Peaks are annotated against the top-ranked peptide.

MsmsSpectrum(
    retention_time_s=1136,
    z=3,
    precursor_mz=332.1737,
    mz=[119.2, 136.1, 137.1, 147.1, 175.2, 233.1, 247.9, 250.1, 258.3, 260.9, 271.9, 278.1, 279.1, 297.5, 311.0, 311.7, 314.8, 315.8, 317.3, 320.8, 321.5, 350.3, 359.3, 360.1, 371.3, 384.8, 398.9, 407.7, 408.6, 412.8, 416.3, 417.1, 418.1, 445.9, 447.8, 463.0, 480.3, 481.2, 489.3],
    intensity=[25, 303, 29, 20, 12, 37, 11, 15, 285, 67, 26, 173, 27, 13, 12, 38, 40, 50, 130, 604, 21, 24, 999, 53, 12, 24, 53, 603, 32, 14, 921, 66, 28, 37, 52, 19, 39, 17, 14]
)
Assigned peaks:
* 258.3 = y4++
* 315.8 = y5++ +D
* 359.3 = y6++ +S
* 416.3 = y7++ +N
* 278.1 = b2 +YN
* 480.3 = b4 +SD
* 136.1 = Imm-Y
* 481.2 = b4 iso1
Leading candidate: YNSDALRR (0.99)
Chemical formula: C41H67N15O14
Calculated monoisotopic mass: 993.4992 Da
Explained intensity: 56%
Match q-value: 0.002
Residues whose order the peaks leave open: A5-R8

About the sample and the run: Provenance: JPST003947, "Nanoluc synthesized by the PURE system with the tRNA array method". Recorded for this sample: material: in vitro translated Nanoluc protein. Proteins were cut into peptides with trypsin. Acquired on LTQ Orbitrap Velos with CID. Expect fragment mass errors of up to 0.5 m/z.